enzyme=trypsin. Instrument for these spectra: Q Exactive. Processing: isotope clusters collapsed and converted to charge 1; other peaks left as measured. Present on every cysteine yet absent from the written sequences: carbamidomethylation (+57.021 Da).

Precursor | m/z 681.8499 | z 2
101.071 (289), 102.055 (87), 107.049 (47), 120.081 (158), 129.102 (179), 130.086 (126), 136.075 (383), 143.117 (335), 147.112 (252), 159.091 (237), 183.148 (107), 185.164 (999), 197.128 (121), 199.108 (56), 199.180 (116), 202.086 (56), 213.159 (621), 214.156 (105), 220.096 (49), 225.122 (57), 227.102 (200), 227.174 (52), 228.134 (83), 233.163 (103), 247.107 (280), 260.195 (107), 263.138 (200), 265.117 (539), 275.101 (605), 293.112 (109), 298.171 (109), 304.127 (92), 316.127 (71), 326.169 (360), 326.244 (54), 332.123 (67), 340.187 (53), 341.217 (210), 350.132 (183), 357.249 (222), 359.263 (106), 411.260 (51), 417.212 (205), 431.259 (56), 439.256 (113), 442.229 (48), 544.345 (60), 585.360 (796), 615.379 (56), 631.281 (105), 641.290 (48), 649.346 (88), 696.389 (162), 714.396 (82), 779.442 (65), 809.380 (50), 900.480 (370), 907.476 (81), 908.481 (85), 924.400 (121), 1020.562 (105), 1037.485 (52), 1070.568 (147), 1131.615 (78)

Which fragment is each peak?
- a1, 102.055
- y1-H2O, 129.102
- y1-NH3, 130.086
- immonium Y, 136.075
- y1, 147.112
- immonium W, 159.091
- VI-CO internal, 185.164
- EP-CO internal, 199.108
- VI internal, 213.159
- EP internal, 227.102
- y2, 260.195
- a2, 265.117
- b2-H2O, 275.101
- b2, 293.112
- WE internal, 316.127
- PEV internal, 326.169
- b3-H2O, 332.123
- b3, 350.132
- y3, 359.263
- PEVI internal, 439.256
- y7-NH3^2, 442.229
- y5, 585.360
- b5-H2O, 631.281
- y6-H2O, 696.389
- y6, 714.396
- y7, 900.480
- y9, 1070.568

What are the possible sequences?
EYGIWEPEVIK
Probability: 99%
Other possibilities: none in contention

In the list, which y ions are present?
y1, y2, y3, y5, y6, y7 and y9.

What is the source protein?
T-complex protein 1 subunit gamma (DASC09_051860, A0AAV5QTI2, Saccharomycopsis crataegensis), residues 490 to 500.

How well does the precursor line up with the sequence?
Calc. m/z 681.8506, error -1.1 ppm.

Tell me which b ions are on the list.
b2 and b3.